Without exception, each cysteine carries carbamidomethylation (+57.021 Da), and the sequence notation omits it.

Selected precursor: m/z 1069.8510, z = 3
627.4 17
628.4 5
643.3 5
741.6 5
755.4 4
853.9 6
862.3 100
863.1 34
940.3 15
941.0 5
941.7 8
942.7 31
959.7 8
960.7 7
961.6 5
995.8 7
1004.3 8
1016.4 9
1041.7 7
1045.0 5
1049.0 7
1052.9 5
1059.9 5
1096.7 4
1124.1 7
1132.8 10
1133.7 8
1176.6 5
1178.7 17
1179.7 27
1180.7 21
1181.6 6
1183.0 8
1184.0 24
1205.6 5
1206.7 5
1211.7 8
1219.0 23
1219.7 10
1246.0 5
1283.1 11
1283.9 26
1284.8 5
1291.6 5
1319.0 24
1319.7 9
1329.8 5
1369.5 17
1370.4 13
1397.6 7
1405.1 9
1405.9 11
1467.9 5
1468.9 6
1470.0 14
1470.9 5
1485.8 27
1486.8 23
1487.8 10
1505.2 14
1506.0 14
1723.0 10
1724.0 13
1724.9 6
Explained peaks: y6 = 627.4, y11 = 1211.7, y15(2+) = 741.6, y18 +PGS = 1723.0, y18(2+) = 862.3, y20(2+) +GV = 940.3, y21(2+) +Q = 1004.3, y23(2+) +EQ = 1132.8, y24(2+) +T = 1183.0, y25(2+) +A = 1219.0, y26(2+) +E = 1283.1, y27(2+) +A = 1319.0, y28(2+) +T = 1369.5, y29(2+) +A = 1405.1, b7 = 643.3, b13 = 1329.8, b15 +GV = 1485.8, b15-18 = 1467.9, y6+i = 628.4, b15+i = 1486.8, y18+i = 1724.0
Suggested sequence: AKAEATAEATEQQGVPGSGAAAAEQQKPNPSGR (confident)
Mods: none
Molecular formula: C131H215N43O51
Precursor error: -7.5 ppm
Bond coverage: 13 of 32
From protein: HECT-type E3 ubiquitin transferase (CHLRE_07g312900v5, A0A2K3DIG8)
Position in protein: 111-143
Protein's organism: Chlamydomonas reinhardtii

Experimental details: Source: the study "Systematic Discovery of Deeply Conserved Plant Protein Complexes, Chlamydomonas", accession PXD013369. The specimen is from Chlamydomonas reinhardtii. Protein digestion was performed with trypsin. Fragments were measured at unit resolution, so match them within 0.5 m/z.